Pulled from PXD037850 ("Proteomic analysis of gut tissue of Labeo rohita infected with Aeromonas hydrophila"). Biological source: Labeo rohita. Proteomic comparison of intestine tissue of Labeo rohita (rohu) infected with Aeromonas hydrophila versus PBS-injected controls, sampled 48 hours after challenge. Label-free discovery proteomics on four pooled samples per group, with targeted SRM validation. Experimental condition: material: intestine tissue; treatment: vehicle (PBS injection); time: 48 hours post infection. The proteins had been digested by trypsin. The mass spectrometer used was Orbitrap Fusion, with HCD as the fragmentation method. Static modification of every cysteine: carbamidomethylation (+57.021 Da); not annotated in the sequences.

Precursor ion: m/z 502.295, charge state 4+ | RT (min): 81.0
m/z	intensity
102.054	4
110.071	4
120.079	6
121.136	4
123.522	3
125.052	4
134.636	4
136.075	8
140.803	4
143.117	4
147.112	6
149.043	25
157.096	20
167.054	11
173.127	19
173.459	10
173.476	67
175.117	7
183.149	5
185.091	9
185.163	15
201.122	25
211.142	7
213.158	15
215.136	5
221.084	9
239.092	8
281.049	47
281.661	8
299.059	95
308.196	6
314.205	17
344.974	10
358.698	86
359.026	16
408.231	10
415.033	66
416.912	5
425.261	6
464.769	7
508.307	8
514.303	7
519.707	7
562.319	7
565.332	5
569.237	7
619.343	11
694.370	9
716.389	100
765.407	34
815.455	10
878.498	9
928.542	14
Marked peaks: 175.117 [y1] | 425.261 [y3] | 562.319 [y4] | 281.661 [y4 2+] | 619.343 [y5] | 716.389 [y6] | 358.698 [y6 2+] | 815.455 [y7] | 408.231 [y7 2+] | 928.542 [y8] | 464.769 [y8 2+] | 514.303 [y9 2+] | 185.091 [b2] | 508.307 [b5] | 694.370 [b7] | 765.407 [b8] | 878.498 [b9] | 157.096 [a2] | 308.196 [internal PPL] | 314.205 [internal LTV] | 102.054 [E immonium] | 110.071 [H immonium]
Leading candidate: SPPLLEGALTVLVPGHHLR [0.99]
Mods: none
Calculated monoisotopic mass: 2005.1473 Da
Cleavages seen: 13 of 18
Neutral mass: 2005.151 Da
Order not shown by the fragments: S1-P2, P3-L5, E6-G7, H17-L18